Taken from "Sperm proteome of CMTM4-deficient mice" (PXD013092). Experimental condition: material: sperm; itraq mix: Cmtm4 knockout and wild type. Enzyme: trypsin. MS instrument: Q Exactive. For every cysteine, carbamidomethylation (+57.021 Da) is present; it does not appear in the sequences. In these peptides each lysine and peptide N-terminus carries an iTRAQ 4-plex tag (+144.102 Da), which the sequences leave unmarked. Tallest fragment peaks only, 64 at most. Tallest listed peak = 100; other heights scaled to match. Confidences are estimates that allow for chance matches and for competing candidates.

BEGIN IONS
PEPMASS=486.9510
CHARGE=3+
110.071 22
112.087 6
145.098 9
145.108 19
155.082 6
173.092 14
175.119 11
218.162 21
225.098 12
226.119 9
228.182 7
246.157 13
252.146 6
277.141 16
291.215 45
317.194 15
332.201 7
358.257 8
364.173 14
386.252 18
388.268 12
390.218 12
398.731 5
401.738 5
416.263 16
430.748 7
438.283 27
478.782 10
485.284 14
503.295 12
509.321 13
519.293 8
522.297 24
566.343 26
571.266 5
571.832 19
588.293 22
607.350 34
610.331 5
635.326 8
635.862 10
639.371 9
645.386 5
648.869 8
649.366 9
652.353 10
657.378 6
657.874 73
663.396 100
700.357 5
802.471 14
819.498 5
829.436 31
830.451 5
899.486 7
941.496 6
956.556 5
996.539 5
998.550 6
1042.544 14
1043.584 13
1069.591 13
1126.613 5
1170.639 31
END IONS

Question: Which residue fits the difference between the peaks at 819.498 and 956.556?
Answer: Peak-to-peak difference 137.058; matches histidine (H), residue mass 137.059.

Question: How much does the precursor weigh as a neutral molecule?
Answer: Mass (neutral) 1457.831 Da, computed as (m/z − 1.00728) × 3.

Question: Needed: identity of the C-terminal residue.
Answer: Lysine [K].

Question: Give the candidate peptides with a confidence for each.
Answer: TAVSHRPGAFK, almost certain

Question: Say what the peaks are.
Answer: 110.071 (H immonium), 112.087 (R-NH3 immonium), 145.108 (tag ion), 155.082 (int PG), 218.162 (a1), 225.098 (int SH), 226.119 (int PGA), 246.157 (b1), 291.215 (y1), 317.194 (b2), 332.201 (y5++), 388.268 (a3), 390.218 (b6-NH3++), 398.731 (b6++), 401.738 (y6-NH3++), 416.263 (b3), 438.283 (y2), 478.782 (y7++), 485.284 (b4-H2O), 503.295 (b4), 509.321 (y3), 522.297 (y8++), 566.343 (y4), 571.832 (y9++), 607.350 (y10++), 663.396 (y5), 802.471 (y6-NH3), 819.498 (y6), 956.556 (y7), 1043.584 (y8)

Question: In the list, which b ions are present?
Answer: b1, b2, b3, b4 and b6.

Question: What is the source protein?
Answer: Myeloid-derived growth factor (Mydgf, Q9CPT4), residues 139 to 149.

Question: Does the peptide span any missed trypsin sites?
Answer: Count: 0.

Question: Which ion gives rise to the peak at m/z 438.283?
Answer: mz=438.283; ion=y2; description=the last 2 residues (FK), charge 1+